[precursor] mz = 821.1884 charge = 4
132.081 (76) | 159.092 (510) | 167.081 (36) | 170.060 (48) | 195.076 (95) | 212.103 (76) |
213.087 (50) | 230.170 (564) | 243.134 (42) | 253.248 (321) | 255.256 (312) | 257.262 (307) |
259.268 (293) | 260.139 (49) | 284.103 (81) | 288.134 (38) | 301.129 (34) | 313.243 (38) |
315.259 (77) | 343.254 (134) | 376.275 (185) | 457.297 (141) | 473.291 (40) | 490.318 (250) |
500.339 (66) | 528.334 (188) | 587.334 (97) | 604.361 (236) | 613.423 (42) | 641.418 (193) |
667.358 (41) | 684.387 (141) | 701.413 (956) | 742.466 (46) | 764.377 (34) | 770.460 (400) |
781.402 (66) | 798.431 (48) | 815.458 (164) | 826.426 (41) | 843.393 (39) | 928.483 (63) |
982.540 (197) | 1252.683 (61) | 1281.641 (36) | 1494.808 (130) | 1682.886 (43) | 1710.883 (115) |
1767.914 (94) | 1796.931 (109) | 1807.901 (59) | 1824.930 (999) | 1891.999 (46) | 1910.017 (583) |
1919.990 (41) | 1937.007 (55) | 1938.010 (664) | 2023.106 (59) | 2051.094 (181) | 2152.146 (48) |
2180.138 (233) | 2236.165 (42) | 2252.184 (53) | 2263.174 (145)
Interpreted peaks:
- 376.28: y1
- 490.32: y2
- 604.36: y3
- 701.41: y4
- 815.46: y5
- 343.25: b1
- 457.30: b2
- 528.33: b3
- 641.42: b4
- 770.46: b5
- 982.54: b7
- 1252.68: b9
- 1494.81: b11
- 1710.88: b13
- 1767.91: b14
- 1824.93: b15
- 1938.01: b16
- 2051.09: b17
- 2180.14: b18
- 473.29: y2-NH3
- 587.33: y3-NH3
- 684.39: y4-NH3
- 798.43: y5-NH3
- 1807.90: b15-NH3
- 1919.99: b16-H2O
- 2263.17: b19-H2O
- 315.26: a1
- 500.34: a3
- 613.42: a4
- 742.47: a5
- 1682.89: a13
- 1796.93: a15
- 1910.02: a16
- 2023.11: a17
- 2152.15: a18
- 212.10: int(NP)
- 213.09: int(PD)
- 243.13: int(LE)
- 260.14: int(TW-CO)
- 288.13: int(TW)
- 301.13: int(WN)
- 159.09: immonium W
- 230.17: cleaved tag
Plausible peptides:
1. [+229.1629]-LNALEPDNRIESEGGLIETWNPNNK[+229.1629] (99%)
Formula: C137[13C]8H231N37[15N]2O47
Calculated monoisotopic mass: 3280.7094 Da
Backbone bonds with an ion: 19 of 24
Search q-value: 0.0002
Organism: Pisum sativum
Residues whose order the peaks leave open: P6-D7, N8-R9, I10-E11, S12-E13, T19-W20

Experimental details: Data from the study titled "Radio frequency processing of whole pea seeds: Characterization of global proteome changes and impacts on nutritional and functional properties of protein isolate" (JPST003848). Sample origin: Lathyrus oleraceus subsp. oleraceus. Yellow pea seeds were treated with radio frequency processing and the protein isolate was analysed by TMT-labelled global proteomics. Runs are fractions of two TMT plexes; the mixed conditions are labelled within each run. Sample details: material: seed protein isolate. Digestion protease: trypsin. The spectra were recorded on Q Exactive.